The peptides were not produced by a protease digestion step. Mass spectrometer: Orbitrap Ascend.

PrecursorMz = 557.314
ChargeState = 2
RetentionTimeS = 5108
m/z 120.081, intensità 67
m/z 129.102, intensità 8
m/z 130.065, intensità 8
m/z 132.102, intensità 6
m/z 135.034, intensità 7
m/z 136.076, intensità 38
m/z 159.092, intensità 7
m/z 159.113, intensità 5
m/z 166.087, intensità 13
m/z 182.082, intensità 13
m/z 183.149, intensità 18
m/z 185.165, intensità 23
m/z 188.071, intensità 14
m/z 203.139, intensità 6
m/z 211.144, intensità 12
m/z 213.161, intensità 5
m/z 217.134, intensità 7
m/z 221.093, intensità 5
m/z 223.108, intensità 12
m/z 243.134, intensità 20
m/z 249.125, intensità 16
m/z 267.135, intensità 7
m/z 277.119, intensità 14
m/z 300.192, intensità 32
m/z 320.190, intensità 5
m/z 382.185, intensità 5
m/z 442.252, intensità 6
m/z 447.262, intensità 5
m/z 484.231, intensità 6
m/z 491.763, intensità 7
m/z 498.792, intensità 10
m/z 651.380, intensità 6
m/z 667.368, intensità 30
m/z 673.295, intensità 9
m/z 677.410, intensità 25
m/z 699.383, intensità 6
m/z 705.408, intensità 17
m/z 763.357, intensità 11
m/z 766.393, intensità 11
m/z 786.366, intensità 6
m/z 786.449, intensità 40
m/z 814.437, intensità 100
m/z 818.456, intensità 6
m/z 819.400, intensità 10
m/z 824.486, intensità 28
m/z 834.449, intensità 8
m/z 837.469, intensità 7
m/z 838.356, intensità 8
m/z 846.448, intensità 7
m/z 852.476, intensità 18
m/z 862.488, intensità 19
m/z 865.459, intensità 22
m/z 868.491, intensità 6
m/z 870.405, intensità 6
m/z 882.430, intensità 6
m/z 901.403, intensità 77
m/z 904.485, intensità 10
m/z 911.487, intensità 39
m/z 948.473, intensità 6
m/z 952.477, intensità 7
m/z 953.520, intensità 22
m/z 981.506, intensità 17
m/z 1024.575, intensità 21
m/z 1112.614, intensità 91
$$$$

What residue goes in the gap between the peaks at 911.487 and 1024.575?
Between the peaks lies a gap of 113.088, matching leucine or isoleucine (L/I), for which the residue mass is 113.084.

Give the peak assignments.
immonium F = 120.081 | immonium Y = 136.076 | y2 = 203.139 | y3 = 300.192 | internal HFP = 382.185 | y4 = 447.262 | b5 = 667.368 | b6 = 814.437 | b7 = 911.487 | b8 = 1024.575

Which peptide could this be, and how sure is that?
YPRIHFPLA
P(correct): 95%

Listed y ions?
y2, y3 and y4.

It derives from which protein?
Tubulin alpha-1A chain (TUBA1A, Q71U36), residues 262 to 270 (shared; other genes: 5).

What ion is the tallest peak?
m/z 814.437 is identified as b6, representing the first 6 residues (YPRIHF), charge 1+.

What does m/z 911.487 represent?
The ion observed at m/z 911.487 is b7. It represents the first 7 residues (YPRIHFP), charge 1+.